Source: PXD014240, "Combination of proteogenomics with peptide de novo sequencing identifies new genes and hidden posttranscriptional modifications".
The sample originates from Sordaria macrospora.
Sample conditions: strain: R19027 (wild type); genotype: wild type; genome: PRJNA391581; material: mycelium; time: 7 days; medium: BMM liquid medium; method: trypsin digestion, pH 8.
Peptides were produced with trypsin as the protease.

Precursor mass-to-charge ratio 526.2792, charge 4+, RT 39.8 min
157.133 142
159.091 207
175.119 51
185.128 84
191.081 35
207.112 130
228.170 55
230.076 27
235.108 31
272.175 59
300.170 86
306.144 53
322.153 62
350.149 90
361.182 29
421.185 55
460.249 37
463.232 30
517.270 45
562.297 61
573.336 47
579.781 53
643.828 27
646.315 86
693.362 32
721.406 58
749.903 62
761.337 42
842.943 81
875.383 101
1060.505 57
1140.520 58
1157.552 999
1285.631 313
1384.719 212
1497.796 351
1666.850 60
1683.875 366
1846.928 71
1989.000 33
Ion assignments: 175.12 (y1 +R), 517.27 (y4 +ENV), 646.32 (y5 +E), 761.34 (y6 +D), 875.38 (y7 +N), 1060.51 (y9 +GK), 1157.55 (y10 +P), 1285.63 (y11 +K), 1384.72 (y12 +V), 1497.80 (y13 +L), 1683.88 (y14 +W), 1846.93 (y15 +Y), 1989.00 (y17 +AA), 185.13 (b2 +IA), 1140.52 (y10-NH3), 1666.85 (y14-NH3), 157.13 (a2), 228.17 (a3), 207.11 (internal AY-CO), 230.08 (internal ND), 235.11 (internal AY), 272.18 (internal WL-CO), 300.17 (internal WL), 306.14 (internal AAY), 322.15 (internal YW-CO), 350.15 (internal YW), 421.19 (internal AYW), 463.23 (internal YWL), 562.30 (internal YWLV), 159.09 (W immonium)
Sequence: IAAYWLVKPGKNDEENVR
Confidence: 99%
Mods: none | Molecular formula: C95H148N26O28 | Monoisotopic mass: 2101.0956 Da | Cleavages seen: 14 of 17 | From protein: Amidohydrolase 3 domain-containing protein (SMACR_01410, A0A8S8ZXU6) | Protein positions: 269-286 | Taxon: Sordaria macrospora | Neutral mass: 2101.088 Da